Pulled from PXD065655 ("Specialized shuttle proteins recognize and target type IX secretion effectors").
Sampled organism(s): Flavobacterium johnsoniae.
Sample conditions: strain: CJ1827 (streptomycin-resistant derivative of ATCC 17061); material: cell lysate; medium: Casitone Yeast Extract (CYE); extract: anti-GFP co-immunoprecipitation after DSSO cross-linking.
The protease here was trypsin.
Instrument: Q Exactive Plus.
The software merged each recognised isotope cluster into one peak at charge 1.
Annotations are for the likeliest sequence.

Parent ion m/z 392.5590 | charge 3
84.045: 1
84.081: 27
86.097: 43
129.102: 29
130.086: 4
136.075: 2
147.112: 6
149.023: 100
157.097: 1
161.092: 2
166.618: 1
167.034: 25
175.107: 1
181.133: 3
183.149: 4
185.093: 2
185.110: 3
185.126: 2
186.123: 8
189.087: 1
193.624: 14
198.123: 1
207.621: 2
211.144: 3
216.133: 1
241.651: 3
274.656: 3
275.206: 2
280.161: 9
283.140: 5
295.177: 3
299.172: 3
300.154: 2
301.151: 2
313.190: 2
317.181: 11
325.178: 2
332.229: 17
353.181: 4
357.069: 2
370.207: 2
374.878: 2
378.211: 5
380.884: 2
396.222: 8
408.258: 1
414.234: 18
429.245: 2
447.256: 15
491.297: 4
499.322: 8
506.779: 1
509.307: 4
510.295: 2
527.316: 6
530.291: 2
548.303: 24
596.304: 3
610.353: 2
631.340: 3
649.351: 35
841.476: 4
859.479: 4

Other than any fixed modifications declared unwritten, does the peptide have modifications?
Modifications to report: none.

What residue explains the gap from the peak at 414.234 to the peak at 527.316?
Subtraction gives 113.082, which matches the residue mass of leucine or isoleucine (L/I) (113.084).

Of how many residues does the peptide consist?
It contains 11 residues.

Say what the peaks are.
86.097 = imm(L/I) | 649.351 = y6+ | 129.102 = y1-H2O+ | 84.081 = imm(K-NH3) | 548.303 = y5+ | 414.234 = b4+ | 332.229 = y3+ | 447.256 = y4+ | 317.181 = b3+ | 186.123 = int GK | 396.222 = b4-H2O+ | 499.322 = a5+ | 147.112 = y1+ | 527.316 = b5+ | 859.479 = y8+ | 841.476 = y8-H2O+ | 509.307 = b5-H2O+ | 130.086 = y1-NH3+ | 183.149 = int PI-CO | 274.656 = y5++ | 631.340 = y6-H2O+ | 211.144 = int PI | 299.172 = b3-H2O+ | 610.353 = b6-H2O+ | 530.291 = y5-H2O+ | 510.295 = b5-NH3+ | 325.178 = y6++ | 301.151 = int DGK | 275.206 = y2+ | 300.154 = b3-NH3+ | 161.092 = int ST-CO | 207.621 = b4++ | 429.245 = y4-H2O+ | 198.123 = b2-H2O+ | 189.087 = int ST | 216.133 = b2+ | 166.618 = y3++

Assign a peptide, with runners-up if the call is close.
KSTPITTDGKK
Match probability: 99%
Not ruled out: none found